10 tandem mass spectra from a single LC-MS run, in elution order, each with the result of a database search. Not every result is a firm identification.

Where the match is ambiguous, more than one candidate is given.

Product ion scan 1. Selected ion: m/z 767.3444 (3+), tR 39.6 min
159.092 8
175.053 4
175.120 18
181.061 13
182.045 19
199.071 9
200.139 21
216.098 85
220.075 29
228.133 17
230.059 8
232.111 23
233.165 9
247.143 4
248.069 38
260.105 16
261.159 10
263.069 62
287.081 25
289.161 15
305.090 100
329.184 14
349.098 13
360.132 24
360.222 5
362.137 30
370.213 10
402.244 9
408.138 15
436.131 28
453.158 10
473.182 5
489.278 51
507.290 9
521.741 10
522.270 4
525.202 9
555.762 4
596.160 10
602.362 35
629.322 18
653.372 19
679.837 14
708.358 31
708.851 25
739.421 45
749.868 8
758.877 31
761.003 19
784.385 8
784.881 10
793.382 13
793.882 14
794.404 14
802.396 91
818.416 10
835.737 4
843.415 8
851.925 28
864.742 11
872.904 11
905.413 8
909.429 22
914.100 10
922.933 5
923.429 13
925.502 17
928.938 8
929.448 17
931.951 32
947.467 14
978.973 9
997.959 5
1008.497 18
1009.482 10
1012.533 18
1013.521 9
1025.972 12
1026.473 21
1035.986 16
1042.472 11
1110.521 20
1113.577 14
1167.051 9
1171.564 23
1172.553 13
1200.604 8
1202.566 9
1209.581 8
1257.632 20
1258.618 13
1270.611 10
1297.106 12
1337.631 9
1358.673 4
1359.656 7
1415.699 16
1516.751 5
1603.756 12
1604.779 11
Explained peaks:
175.120	y1
289.161	y2
402.244	y3
489.278	y4
602.362	y5
739.421	y6
370.213	y6(2+)
925.502	y7
1012.533	y8
1113.577	y9
1200.604	y10
1257.632	y11
629.322	y11(2+)
1358.673	y12
679.837	y12(2+)
1415.699	y13
708.358	y13(2+)
1516.751	y14
758.877	y14(2+)
1603.756	y15
802.396	y15(2+)
851.925	y16(2+)
931.951	y17(2+)
1025.972	y19(2+)
248.069	b2
305.090	b3
436.131	b4
596.160	b5
749.868	y14-18(2+)
793.382	y15-18(2+)
793.882	y15-17(2+)
843.415	y16-17(2+)
922.933	y17-18(2+)
923.429	y17-17(2+)
230.059	b2-18
287.081	b3-18
220.075	a2
408.138	a4
761.003	precursor-17(3+)
200.139	internal-IN-28
216.098	internal-GTG
228.133	internal-IN
232.111	internal-C(cam)V-28
260.105	internal-C(cam)V
349.098	internal-GMC(cam)
159.092	imm W
1026.473	y19(2+) isotope
Possible sequences:
* C(cam)SGMC(cam)VSTGTGSTSWHLSINR isolated at M+2 (0.99)

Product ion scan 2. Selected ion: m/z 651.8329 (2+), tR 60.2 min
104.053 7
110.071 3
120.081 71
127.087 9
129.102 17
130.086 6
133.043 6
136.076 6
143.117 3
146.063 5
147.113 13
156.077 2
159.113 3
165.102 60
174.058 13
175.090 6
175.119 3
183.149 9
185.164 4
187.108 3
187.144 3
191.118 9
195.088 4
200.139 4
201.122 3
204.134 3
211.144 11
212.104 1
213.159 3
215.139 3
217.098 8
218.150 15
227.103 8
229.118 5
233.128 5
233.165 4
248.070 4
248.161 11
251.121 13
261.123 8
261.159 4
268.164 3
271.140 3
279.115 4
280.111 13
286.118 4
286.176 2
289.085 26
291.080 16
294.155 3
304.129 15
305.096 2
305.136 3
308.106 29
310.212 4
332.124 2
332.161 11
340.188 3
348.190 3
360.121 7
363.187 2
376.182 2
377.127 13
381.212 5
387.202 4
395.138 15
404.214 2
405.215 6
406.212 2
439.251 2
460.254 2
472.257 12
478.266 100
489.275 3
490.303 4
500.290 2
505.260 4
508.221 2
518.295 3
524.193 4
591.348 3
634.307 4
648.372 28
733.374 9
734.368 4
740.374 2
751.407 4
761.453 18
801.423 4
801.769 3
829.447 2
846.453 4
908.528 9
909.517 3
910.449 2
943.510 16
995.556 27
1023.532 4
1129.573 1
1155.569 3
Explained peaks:
147.113	y1
218.150	y2
381.212	y3
478.266	y4
591.348	y5
648.372	y6
761.453	y7
908.528	y8
995.556	y9
308.106	b2
395.138	b3
129.102	y1-18
130.086	y1-17
200.139	y2-18
201.122	y2-17
460.254	y4-18
489.275	y9-18(2+)
377.127	b3-18
524.193	b4-18
280.111	a2
183.149	internal-IP-28
211.144	internal-IP
233.128	internal-PY-28
233.165	internal-FL-28
248.070	internal-C(cam)S
261.123	internal-PY
261.159	internal-FL
268.164	internal-GIP
332.161	internal-PYA
348.190	internal-SFL
405.215	internal-SFLG
508.221	internal-C(cam)SFL
120.081	imm F
133.043	imm C(cam)
136.076	imm Y
Possible sequences:
* FC(cam)SFLGIPYAK (0.99)

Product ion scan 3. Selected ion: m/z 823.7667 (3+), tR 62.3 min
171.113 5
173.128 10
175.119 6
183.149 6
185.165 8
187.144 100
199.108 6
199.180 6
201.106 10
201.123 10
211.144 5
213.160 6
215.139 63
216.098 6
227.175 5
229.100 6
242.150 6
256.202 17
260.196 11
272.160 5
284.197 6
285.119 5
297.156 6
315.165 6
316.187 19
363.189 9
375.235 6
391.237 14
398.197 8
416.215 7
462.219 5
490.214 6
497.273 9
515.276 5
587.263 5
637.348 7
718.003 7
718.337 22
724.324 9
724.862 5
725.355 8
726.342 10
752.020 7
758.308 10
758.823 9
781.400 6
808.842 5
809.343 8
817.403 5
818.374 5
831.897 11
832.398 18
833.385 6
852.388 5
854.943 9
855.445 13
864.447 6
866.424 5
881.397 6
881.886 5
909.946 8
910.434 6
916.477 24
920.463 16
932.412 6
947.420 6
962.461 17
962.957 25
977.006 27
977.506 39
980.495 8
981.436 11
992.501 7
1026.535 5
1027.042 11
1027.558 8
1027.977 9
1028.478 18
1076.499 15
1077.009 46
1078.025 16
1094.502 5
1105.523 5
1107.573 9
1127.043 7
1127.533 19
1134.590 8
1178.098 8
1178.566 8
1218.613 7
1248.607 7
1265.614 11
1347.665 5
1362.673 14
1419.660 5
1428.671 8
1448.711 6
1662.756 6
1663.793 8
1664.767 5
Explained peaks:
363.189	y3
916.477	y9
1218.613	y12
1347.665	y13
1448.711	y14
724.862	y14(2+)
781.400	y15(2+)
854.943	y16(2+)
920.463	y17(2+)
977.006	y18(2+)
1026.535	y19(2+)
201.123	b2
315.165	b3
416.215	b4
515.276	b5
1027.558	y10-17
297.156	b3-18
398.197	b4-18
497.273	b5-18
173.128	a2
855.445	y16(2+) isotope
977.506	y18(2+) isotope
1027.042	y19(2+) isotope
Possible sequences:
* LSNTVLMFLTESSKPSANALSEK isolated at M+2 (0.99)

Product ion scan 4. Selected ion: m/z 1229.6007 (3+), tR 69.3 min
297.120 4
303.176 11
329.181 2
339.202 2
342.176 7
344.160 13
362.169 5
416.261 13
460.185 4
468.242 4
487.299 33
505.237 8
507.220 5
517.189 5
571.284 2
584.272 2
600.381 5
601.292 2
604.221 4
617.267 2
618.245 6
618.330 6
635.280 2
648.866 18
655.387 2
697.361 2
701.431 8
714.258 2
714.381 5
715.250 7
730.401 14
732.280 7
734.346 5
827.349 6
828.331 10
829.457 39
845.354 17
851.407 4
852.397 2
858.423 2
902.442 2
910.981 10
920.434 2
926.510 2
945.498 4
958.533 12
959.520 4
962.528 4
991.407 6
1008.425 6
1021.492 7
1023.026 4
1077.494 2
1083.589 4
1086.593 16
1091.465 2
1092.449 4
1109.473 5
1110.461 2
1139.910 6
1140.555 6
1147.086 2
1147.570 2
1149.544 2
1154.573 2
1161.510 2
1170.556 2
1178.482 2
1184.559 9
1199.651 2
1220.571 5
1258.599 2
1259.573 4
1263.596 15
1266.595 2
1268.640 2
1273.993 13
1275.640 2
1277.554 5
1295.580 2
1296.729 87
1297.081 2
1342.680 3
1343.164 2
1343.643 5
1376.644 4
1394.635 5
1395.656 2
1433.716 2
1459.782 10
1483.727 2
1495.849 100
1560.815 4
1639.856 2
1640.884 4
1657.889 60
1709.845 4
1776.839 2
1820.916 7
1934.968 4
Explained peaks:
303.176	y2
416.261	y3
487.299	y4
600.381	y5
701.431	y6
958.533	y8
1086.593	y9
1296.729	y11
648.866	y11(2+)
1459.782	y12
730.401	y12(2+)
1657.889	y14
829.457	y14(2+)
910.981	y15(2+)
1147.086	y19(2+)
517.189	b5
604.221	b6
732.280	b7
845.354	b8
1008.425	b9
1109.473	b10
1295.580	b12
1394.635	b13
1640.884	y14-17
715.250	b7-17
827.349	b8-18
828.331	b8-17
991.407	b9-17
1091.465	b10-18
1092.449	b10-17
1178.482	b11-18
1277.554	b12-18
1376.644	b13-18
329.181	internal-SQI
339.202	internal-PIQ
344.160	internal-YPT-18
362.169	internal-YPT
468.242	internal-PIQE
Possible sequences:
* ASDENSQIYTSVVQTQN(deam)YPTYPIQEQTIALQR (0.35)
* ASDENSQIYTSVVQTQNYPTYPIQEQTIALQR isolated at M+1 (0.25)
* ASDENSQIYTSVVQTQ(deam)NYPTYPIQEQTIALQR (0.20)
* ASDENSQIYTSVVQ(deam)TQNYPTYPIQEQTIALQR (0.10)
The 1 Da shift has two readings: isotope or deamidation.

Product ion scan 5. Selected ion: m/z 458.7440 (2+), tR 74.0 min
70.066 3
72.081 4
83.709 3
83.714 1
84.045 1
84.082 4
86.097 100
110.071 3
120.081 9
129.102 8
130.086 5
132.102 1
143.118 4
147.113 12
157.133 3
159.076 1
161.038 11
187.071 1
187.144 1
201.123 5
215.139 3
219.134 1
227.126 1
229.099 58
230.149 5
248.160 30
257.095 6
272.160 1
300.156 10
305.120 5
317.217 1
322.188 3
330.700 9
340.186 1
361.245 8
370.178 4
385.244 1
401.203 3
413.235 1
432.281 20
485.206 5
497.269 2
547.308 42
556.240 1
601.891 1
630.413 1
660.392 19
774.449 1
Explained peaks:
147.113	y1
248.160	y2
361.245	y3
432.281	y4
547.308	y5
660.392	y6
330.700	y6(2+)
257.095	b2
370.178	b3
485.206	b4
556.240	b5
129.102	y1-18
130.086	y1-17
230.149	y2-18
322.188	y6-17(2+)
229.099	a2
159.076	internal-DA-28
187.071	internal-DA
187.144	internal-IT-28
215.139	internal-IT
300.156	internal-LDA
401.203	internal-DAIT
84.082	imm K-17
86.097	imm L/I
Possible sequences:
* C(pyrocam)ILDAITK (0.75)

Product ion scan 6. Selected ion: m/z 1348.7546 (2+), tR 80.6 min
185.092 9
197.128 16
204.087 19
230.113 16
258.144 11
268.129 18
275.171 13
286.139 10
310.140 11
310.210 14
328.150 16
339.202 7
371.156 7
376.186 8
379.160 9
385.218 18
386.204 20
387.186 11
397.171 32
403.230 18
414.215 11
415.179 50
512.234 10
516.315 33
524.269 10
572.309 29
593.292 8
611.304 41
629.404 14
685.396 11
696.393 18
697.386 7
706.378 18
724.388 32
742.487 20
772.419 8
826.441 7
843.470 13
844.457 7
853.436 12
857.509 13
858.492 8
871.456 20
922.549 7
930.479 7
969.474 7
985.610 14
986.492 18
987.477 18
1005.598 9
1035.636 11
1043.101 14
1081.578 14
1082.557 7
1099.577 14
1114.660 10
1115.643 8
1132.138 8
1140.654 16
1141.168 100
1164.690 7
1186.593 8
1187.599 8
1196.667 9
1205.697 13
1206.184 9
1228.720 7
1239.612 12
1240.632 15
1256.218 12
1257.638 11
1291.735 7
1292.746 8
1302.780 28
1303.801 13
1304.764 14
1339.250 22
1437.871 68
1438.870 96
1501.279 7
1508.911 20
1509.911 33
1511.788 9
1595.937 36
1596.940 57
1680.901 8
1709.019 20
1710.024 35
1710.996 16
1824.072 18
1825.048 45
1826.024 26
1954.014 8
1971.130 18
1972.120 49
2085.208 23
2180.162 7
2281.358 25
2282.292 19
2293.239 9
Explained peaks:
275.171	y2
403.230	y3
516.315	y4
629.404	y5
742.487	y6
857.509	y7
985.610	y8
1114.660	y9
1437.871	y12
1508.911	y13
1595.937	y14
1709.019	y15
1824.072	y16
1971.130	y17
1140.654	y20(2+)
185.092	b2
286.139	b3
415.179	b4
512.234	b5
611.304	b6
724.388	b7
871.456	b8
986.492	b9
1099.577	b10
1186.593	b11
1257.638	b12
385.218	y3-18
386.204	y3-17
1132.138	y20-17(2+)
1196.667	y21-17(2+)
268.129	b3-18
397.171	b4-18
593.292	b6-18
706.378	b7-18
853.436	b8-18
1239.612	b12-18
1081.578	b20-17(2+)
258.144	a3
387.186	a4
696.393	a7
1339.250	precursor-17(2+)
197.128	internal-PV
310.140	internal-PTE-18
310.210	internal-PVL
328.150	internal-PTE
376.186	internal-LFD
524.269	internal-PTEPV
572.309	internal-PVLFD
685.396	internal-PVLFDL
1187.599	b11 isotope
1438.870	y12 isotope
1509.911	y13 isotope
1596.940	y14 isotope
1710.024	y15 isotope
1972.120	y17 isotope
Possible sequences:
* SPTEPVLFDLSAPLLEKDLLLQQK isolated at M+2 (0.99)

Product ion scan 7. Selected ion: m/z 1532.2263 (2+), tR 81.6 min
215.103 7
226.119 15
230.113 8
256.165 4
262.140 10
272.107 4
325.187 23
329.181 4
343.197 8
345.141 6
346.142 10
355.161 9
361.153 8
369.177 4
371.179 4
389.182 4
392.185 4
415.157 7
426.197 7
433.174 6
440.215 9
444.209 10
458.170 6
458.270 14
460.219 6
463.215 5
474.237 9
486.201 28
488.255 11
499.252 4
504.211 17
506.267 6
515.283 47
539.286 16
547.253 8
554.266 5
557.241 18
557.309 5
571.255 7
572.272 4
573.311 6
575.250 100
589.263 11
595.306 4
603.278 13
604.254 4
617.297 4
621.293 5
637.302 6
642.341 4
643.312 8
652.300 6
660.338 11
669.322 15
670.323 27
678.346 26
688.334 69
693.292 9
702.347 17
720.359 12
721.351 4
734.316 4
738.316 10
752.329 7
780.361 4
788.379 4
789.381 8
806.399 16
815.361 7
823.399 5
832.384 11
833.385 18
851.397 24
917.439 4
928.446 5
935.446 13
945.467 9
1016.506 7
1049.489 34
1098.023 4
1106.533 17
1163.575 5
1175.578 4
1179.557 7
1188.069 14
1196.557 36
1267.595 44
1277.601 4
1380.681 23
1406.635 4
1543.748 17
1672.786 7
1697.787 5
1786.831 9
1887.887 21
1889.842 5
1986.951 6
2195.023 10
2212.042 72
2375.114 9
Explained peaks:
262.140	y2
515.283	y5
678.346	y6
806.399	y7
935.446	y8
1049.489	y9
1196.557	y10
1267.595	y11
1380.681	y12
1543.748	y13
1672.786	y14
1786.831	y15
1887.887	y16
1986.951	y17
2212.042	y19
1106.533	y19(2+)
2375.114	y20
1188.069	y20(2+)
215.103	b2
346.142	b3
433.174	b4
504.211	b5
575.250	b6
688.334	b7
851.397	b8
1175.578	b11
343.197	y3-18
660.338	y6-18
789.381	y7-17
917.439	y8-18
2195.023	y19-17
1098.023	y19-17(2+)
1179.557	y20-17(2+)
486.201	b5-18
557.241	b6-18
670.323	b7-18
833.385	b8-18
547.253	a6
823.399	a8
226.119	internal-PQ
230.113	internal-SAA
256.165	internal-AAL
325.187	internal-PQV
329.181	internal-QVT
345.141	internal-TNE
361.153	internal-MSAA
369.177	internal-GPVD
389.182	internal-YPQ
444.209	internal-VTNE
669.322	internal-PQVTNE
Possible sequences:
* DVMSAALYPQVTNEYLAFNEQYGPVDK isolated at M+1 (0.99)

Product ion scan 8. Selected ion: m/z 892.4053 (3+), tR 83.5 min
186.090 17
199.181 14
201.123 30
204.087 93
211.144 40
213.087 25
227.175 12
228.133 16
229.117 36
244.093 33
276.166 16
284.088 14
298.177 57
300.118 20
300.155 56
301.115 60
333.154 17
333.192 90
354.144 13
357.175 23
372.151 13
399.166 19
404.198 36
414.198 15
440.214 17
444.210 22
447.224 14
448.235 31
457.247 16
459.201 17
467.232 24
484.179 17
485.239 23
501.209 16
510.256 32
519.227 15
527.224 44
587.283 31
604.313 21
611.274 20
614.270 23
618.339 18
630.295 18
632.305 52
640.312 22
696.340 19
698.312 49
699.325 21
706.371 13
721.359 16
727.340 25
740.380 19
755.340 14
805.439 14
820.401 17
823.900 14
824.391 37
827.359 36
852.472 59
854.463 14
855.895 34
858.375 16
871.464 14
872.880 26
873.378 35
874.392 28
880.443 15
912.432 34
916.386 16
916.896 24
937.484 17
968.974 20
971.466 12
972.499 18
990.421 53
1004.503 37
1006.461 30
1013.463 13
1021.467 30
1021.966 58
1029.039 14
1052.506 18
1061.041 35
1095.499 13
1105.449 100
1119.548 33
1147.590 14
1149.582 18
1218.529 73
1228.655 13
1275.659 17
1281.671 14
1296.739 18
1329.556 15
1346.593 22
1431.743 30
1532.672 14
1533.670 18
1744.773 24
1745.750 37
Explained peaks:
333.192	y2
611.274	y4
698.312	y5
827.359	y6
990.421	y7
1105.449	y8
1218.529	y9
1346.593	y10
1532.672	y11
1744.773	y13
872.880	y13(2+)
916.386	y14(2+)
1021.467	y16(2+)
186.090	b2
301.115	b3
414.198	b4
485.239	b5
632.305	b6
1329.556	y10-17
284.088	b3-17
467.232	b5-18
604.313	a6
298.177	internal-PLS
300.118	internal-SPD
300.155	internal-DLA
357.175	internal-QDL
399.166	internal-PDW
447.224	internal-DLAF
510.256	internal-PLSPD
527.224	internal-PDWQ
640.312	internal-PDWQI
696.340	internal-PLSPDW
755.340	internal-PDWQID
873.378	y13(2+) isotope
1021.966	y16(2+) isotope
1533.670	y11 isotope
Possible sequences:
* GQDLAFPLSPDWQIDYESYDWK isolated at M+2 (0.70)
* GQDLAFPLSPDWQ(deam)IDYESYDWK isolated at M+1 (0.15)
The 1 Da shift has two readings: isotope or deamidation.

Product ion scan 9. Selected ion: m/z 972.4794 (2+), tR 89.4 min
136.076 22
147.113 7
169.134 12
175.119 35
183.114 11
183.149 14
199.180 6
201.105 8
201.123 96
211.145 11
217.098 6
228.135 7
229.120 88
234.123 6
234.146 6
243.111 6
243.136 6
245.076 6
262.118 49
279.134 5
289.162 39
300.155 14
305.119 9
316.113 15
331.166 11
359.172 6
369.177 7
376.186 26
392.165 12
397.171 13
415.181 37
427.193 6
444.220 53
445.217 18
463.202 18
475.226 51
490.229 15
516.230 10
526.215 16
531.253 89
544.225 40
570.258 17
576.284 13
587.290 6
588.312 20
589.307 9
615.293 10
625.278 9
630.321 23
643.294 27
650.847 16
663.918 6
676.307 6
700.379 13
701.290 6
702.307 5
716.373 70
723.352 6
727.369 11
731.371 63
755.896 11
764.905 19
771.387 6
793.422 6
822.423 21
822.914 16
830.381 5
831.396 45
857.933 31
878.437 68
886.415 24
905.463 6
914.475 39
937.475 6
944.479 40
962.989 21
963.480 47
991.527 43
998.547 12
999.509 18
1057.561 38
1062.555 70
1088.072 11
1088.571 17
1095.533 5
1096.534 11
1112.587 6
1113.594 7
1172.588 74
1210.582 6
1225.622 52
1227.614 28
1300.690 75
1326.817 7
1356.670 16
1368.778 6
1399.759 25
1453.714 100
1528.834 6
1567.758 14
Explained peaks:
175.119	y1
444.220	y4
531.253	y5
630.321	y6
731.371	y7
878.437	y8
991.527	y9
1062.555	y10
1225.622	y11
1356.670	y12
1453.714	y13
727.369	y13(2+)
1567.758	y14
229.120	b2
376.186	b3
490.229	b4
587.290	b5
427.193	y4-17
905.463	y16-18(2+)
570.258	b5-17
701.290	b6-17
201.123	a2
234.123	internal-FN-28
262.118	internal-FN
359.172	internal-FNP
392.165	internal-PMY
463.202	internal-PMYA
576.284	internal-PMYAL
723.352	internal-PMYALF
136.076	imm Y
Possible sequences:
* DIFNPMYALFTVSPGDR isolated at M+1 (0.90)

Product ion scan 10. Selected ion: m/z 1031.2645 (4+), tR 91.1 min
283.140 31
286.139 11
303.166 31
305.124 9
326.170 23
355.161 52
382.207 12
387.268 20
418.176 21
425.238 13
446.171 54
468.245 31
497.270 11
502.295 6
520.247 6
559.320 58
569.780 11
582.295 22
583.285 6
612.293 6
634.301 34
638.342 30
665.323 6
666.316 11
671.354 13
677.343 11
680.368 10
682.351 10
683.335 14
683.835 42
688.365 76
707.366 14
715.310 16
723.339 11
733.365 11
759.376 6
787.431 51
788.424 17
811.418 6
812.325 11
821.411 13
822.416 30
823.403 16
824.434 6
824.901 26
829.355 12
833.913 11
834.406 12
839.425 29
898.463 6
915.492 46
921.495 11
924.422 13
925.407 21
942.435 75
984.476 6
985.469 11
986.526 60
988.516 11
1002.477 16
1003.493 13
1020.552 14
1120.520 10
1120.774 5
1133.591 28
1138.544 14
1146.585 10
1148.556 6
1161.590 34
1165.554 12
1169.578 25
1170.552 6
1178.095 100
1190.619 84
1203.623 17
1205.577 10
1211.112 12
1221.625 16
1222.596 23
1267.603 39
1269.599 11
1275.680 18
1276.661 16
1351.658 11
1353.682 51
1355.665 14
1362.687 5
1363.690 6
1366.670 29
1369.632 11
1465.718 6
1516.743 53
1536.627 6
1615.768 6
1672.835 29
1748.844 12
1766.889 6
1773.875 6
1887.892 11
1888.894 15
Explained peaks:
387.268	y3
502.295	y4
559.320	y5
688.365	y6
787.431	y7
915.492	y8
986.526	y9
1133.591	y10
1190.619	y11
1353.682	y12
677.343	y12(2+)
1516.743	y13
1672.835	y15
1773.875	y16
1178.095	y21(2+)
286.139	b3
446.171	b4
715.310	b7
829.355	b8
942.435	b9
1138.544	b11
1267.603	b12
1366.670	b13
898.463	y8-17
1169.578	y21-17(2+)
812.325	b8-17
924.422	b9-18
925.407	b9-17
1748.844	b17-17
418.176	a4
326.170	internal-PVE
355.161	internal-PQE
425.238	internal-PVEV
468.245	internal-PQEL
497.270	internal-PTANL
683.335	internal-PQELNT
Possible sequences:
* DLGC(cam)PTANLPVEVVNSVPQELNTGVYYGFAQVEGDIVR isolated at M+2 (0.85)
* DLGC(cam)PTANLPVEVVN(deam)SVPQELNTGVYYGFAQVEGDIVR isolated at M+1 (0.15)
The 1 Da shift has two readings: isotope or deamidation.

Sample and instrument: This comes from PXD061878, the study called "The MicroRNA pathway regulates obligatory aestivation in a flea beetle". The sample analysed here came from Psylliodes chrysocephalus. Experimental condition: material: whole body, adult females (pool of 4). The proteins had been digested by trypsin. Instrument: Q Exactive, HCD.